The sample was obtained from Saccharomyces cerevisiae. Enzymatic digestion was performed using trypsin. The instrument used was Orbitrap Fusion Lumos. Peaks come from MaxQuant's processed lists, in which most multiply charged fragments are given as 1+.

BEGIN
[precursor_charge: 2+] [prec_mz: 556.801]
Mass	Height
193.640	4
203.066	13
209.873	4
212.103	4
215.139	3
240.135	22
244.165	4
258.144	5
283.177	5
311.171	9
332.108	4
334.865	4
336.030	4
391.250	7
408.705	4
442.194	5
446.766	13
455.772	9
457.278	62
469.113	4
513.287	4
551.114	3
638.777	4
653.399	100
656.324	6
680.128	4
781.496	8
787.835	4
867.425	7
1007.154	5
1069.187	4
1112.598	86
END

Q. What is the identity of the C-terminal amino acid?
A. Lysine, symbol K.

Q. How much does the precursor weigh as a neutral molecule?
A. Subtract 1.00728 from the m/z and multiply the result by 2: 1111.587 Da.

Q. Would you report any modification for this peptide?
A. Modifications to report: none.

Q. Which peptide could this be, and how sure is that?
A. SDEKPVPGGVK
Posterior probability: 99%
Not ruled out: none

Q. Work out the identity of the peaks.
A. 457.28 y5 | 653.40 y7 | 781.50 y8 | 391.25 y8²⁺ | 455.77 y9²⁺ | 513.29 y10²⁺ | 203.07 b2 | 332.11 b3 | 656.32 b6 | 867.43 b9 | 446.77 y9-H2O²⁺ | 442.19 b4-H2O | 1112.60 p | 212.10 int(PGG) | 240.14 int(EK-H2O) | 258.14 int(EK) | 311.17 int(VPGG)

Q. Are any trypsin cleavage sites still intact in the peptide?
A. No site was missed.

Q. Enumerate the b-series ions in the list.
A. b2, b3, b6 and b9.

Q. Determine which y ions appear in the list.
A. y5, y7, y8, y9 and y10.

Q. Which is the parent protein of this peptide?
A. UBP3-associated protein BRE5 (BRE5, P53741), residues 301 to 311.